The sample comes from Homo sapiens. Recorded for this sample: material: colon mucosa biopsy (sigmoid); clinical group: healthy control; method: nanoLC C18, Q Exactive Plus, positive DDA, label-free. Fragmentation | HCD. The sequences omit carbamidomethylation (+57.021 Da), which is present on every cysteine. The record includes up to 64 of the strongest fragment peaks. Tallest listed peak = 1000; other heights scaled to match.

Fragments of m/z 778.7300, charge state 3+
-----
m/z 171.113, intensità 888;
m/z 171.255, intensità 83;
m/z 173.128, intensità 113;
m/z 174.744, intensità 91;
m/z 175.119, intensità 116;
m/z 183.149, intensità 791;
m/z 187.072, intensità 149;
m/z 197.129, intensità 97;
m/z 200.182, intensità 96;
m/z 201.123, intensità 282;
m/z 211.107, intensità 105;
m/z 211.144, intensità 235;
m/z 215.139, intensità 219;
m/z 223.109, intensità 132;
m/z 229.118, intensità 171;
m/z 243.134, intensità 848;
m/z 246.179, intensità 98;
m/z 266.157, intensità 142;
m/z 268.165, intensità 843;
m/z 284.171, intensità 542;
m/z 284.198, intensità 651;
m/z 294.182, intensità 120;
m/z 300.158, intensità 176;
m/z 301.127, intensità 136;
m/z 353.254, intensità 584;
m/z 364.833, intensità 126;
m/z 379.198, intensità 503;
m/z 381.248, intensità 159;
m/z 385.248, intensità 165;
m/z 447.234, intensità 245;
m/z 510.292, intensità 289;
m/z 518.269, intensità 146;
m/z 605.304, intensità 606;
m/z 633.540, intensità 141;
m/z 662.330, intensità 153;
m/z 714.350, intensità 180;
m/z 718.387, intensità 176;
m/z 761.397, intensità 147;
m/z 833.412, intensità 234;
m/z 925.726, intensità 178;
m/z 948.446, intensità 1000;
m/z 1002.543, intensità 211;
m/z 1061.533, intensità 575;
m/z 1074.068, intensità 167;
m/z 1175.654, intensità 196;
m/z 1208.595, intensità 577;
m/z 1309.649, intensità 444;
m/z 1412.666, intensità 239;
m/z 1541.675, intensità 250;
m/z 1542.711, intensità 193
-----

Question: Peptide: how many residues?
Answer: Peptide length = 20 residues.

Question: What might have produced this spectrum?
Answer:
1) LLEPLGLECTFIDDISAYHK, probability 0.95

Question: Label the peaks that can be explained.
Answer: 268.165 is PLG internal; 284.171 is y2; 284.198 is LGL internal; 300.158 is GLE internal; 381.248 is PLGL internal; 447.234 is y3; 510.292 is PLGLE internal; 518.269 is y4; 605.304 is y5; 718.387 is y6; 833.412 is y7; 948.446 is y8; 1061.533 is y9; 1208.595 is y10; 1309.649 is y11